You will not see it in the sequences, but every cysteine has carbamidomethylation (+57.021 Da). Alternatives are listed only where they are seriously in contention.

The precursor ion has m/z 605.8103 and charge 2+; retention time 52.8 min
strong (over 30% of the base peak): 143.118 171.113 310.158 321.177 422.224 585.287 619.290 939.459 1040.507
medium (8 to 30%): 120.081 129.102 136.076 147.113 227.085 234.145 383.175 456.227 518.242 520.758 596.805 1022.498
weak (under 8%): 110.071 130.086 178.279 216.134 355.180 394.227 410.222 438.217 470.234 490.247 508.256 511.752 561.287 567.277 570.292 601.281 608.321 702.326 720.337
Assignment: AVTK[Biotin]YTSSK, fairly high, 90%
Mods: biotinylation on K4; Molecular formula: C53H87N13O17S; Monoisotopic mass: 1209.6064 Da; Precursor error: -0.3 ppm; Bond coverage: 8 of 8; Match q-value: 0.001; Neutral mass: 1209.606 Da; Residues whose order the peaks leave open: none
Peak annotations: 129.102 y(1)-H2O, 130.086 y(1)-NH3, 136.076 imm Y, 143.118 a(2), 147.113 y(1), 171.113 b(2), 216.134 y(2)-H2O, 234.145 y(2), 321.177 y(3), 422.224 y(4), 438.217 TK[Biotin]-H2O internal, 456.227 TK[Biotin] internal, 470.234 y(6)++, 490.247 K[Biotin]Y-CO internal, 511.752 y(7)-H2O++, 518.242 K[Biotin]Y internal, 520.758 y(7)++, 561.287 y(8)-H2O++, 567.277 y(5)-H2O, 570.292 y(8)++, 585.287 y(5), 596.805 prec-H2O++, 601.281 TK[Biotin]Y-H2O internal, 608.321 b(4)-H2O, 619.290 TK[Biotin]Y internal, 720.337 TK[Biotin]YT internal, 939.459 y(6), 1022.498 y(7)-H2O, 1040.507 y(7)

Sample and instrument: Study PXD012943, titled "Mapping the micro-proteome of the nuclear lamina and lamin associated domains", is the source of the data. Sample from Mus musculus. The enzyme used for digestion was trypsin. Data were collected with HCD fragmentation on LTQ Orbitrap.